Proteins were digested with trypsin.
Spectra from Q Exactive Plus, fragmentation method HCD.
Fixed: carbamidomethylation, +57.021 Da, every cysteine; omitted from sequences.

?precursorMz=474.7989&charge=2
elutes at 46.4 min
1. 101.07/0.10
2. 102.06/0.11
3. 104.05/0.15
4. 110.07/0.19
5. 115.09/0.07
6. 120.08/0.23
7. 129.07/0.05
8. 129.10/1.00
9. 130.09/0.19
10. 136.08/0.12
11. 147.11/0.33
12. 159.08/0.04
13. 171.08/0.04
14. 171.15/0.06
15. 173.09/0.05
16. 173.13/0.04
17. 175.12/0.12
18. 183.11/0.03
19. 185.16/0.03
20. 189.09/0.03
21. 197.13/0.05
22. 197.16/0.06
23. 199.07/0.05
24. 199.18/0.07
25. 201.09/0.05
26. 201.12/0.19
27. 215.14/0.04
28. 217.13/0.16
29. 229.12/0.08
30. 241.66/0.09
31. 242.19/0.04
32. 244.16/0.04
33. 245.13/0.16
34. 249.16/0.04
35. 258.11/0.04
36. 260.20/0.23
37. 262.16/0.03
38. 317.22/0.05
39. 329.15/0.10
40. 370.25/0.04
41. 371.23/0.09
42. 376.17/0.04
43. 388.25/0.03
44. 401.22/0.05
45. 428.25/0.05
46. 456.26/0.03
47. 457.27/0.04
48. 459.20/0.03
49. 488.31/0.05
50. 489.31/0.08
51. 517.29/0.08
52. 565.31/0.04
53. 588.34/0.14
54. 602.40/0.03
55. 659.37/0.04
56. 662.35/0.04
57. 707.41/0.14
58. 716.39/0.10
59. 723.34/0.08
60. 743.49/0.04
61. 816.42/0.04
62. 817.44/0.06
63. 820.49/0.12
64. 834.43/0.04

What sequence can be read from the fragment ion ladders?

The precursor appears at m/z 474.7989 with charge 2+; its neutral mass is 947.583 Da.

y ions: C-terminus first, starting mass water plus a proton (19.018):
y1 147.11: +128.09 = K
y2 260.20: +113.09 = L/I
y3 317.22: +57.02 = G
y ion 707.41: +390.19 = a gap (residues unknown)
y ion 820.49: +113.08 = L/I
Last y -> MH+ (whole peptide): 128.10 = K

Putting the steps together: KL<390.19>GLK. This is not a full sequence. I and L are not distinguished.

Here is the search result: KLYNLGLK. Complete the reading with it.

Gap 390.19 -> YNL (390.190)
The peptide's calculated mass is 947.580 Da.

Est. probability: 99%
Peak labels: 147.11 -> y1; 260.20 -> y2; 317.22 -> y3; 707.41 -> y6; 820.49 -> y7; 242.19 -> b2; 129.10 -> y1-H2O; 130.09 -> y1-NH3; 136.08 -> immonium Y
Looks chimeric with: VKPFMTGAAEQIK, charge 3, m/z 473.93; its peaks: 388.25 -> y3; 517.29 -> y4; 588.34 -> y5; 659.37 -> y6; 716.39 -> y7; 817.44 -> y8